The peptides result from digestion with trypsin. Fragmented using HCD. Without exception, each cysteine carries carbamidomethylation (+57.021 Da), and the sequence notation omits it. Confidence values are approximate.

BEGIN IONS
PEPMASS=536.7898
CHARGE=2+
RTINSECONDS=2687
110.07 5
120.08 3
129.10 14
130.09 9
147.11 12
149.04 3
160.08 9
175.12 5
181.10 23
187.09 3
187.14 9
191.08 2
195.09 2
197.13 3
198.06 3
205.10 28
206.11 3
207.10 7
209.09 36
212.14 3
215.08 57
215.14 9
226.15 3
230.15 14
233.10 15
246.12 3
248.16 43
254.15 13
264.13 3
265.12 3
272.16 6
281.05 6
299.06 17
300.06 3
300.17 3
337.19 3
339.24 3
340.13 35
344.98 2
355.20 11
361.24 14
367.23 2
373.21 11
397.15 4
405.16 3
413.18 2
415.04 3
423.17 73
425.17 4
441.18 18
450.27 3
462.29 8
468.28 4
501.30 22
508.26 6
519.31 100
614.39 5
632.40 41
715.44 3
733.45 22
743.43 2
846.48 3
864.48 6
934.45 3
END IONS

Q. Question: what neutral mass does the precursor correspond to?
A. The neutral mass is 1071.565 Da, from (m/z − 1.00728) × 2.

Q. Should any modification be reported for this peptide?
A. Modified: yes (cyclisation to pyroglutamate on the N-terminus).

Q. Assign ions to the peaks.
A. 147.11 y1+, 248.16 y2+, 361.24 y3+, 462.29 y4+, 519.31 y5+, 632.40 y6+, 733.45 y7+, 864.48 y8+, 209.09 b2+, 340.13 b3+, 441.18 b4+, 129.10 y1-H2O+, 130.09 y1-NH3+, 230.15 y2-H2O+, 501.30 y5-H2O+, 614.39 y6-H2O+, 846.48 y8-H2O+, 191.08 b2-H2O+, 423.17 b4-H2O+, 181.10 a2+, 413.18 a4+, 187.14 int. TL-CO, 197.13 int. TL-H2O, 205.10 int. MT-CO, 215.08 int. MT-H2O, 215.14 int. TL, 233.10 int. MT, 254.15 int. TLG-H2O, 272.16 int. TLG, 373.21 int. TLGT, 206.11 int. MT-CO isotope

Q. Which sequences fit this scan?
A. [Gln->pyro-Glu]-QPMTLGTITK
Conf.: confident

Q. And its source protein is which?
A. BCAS3 microtubule associated cell migration factor (BCAS3, Q9H6U6), residues 534 to 543.

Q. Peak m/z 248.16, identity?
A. Assignment for m/z 248.16: y2+, i.e. the last 2 residues (TK), charge 1+.

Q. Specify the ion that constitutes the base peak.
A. The peak at m/z 519.31 comes from y5+, that is, the last 5 residues (GTITK), charge 1+.

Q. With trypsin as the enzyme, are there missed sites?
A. No, none.